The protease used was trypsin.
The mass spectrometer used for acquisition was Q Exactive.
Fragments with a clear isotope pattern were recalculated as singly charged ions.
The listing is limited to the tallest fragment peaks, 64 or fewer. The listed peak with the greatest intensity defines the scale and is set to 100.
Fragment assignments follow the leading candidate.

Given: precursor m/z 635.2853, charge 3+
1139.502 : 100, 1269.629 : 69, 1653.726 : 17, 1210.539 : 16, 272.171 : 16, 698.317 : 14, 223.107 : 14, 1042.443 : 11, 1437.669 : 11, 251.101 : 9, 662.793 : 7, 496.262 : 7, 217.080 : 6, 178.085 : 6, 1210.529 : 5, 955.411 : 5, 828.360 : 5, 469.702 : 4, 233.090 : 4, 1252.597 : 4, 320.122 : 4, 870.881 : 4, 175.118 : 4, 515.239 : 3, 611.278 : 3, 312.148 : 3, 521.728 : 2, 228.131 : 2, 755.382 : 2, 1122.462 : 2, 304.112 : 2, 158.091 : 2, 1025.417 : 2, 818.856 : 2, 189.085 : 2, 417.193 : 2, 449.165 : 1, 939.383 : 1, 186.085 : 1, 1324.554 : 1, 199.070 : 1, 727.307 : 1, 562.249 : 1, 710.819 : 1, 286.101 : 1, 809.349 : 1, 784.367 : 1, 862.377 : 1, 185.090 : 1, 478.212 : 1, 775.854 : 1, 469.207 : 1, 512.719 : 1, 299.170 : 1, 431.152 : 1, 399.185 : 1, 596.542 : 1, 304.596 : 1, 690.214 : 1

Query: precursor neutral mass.
1902.834 Da, obtained as 3 × (m/z − 1.00728).

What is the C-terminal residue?
Residue: arginine (R).

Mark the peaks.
{"175.118": "y1 +R", "272.171": "y2 +P", "496.262": "y4 +SH", "611.278": "y5 +D", "698.317": "y6 +S", "955.411": "y8 +QE", "478.212": "y8++", "1042.443": "y9 +S", "521.728": "y9++", "1139.502": "y10 +P", "1210.539": "y11 +A", "662.793": "y12++ +N", "1437.669": "y13 +L", "1653.726": "y15 +SE", "870.881": "y16++ +S", "251.101": "b2 +YS", "862.377": "b8", "158.091": "y1-NH3", "809.349": "y7-H2O", "469.207": "y8-H2O++", "469.702": "y8-NH3++", "1025.417": "y9-NH3", "512.719": "y9-H2O++", "1122.462": "y10-NH3", "710.819": "y13-NH3++", "818.856": "y15-NH3++", "233.090": "b2-H2O", "320.122": "b3-H2O", "449.165": "b4-H2O", "562.249": "b5-H2O", "223.107": "a2", "185.090": "internal-PS", "186.085": "internal-NA", "189.085": "internal-SE-CO", "199.070": "internal-SE-H2O", "217.080": "internal-SE", "228.131": "internal-LN", "286.101": "internal-SSE-H2O", "299.170": "internal-LNA", "304.112": "internal-SSE", "417.193": "internal-SSEL"}

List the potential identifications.
YSSELNAPSQESDSHPR
How sure: 0.99
Alternatives: n/a

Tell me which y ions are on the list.
y1, y2, y4, y5, y6, y8, y9, y10, y11, y12, y13, y15 and y16.

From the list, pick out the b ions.
b2 and b8.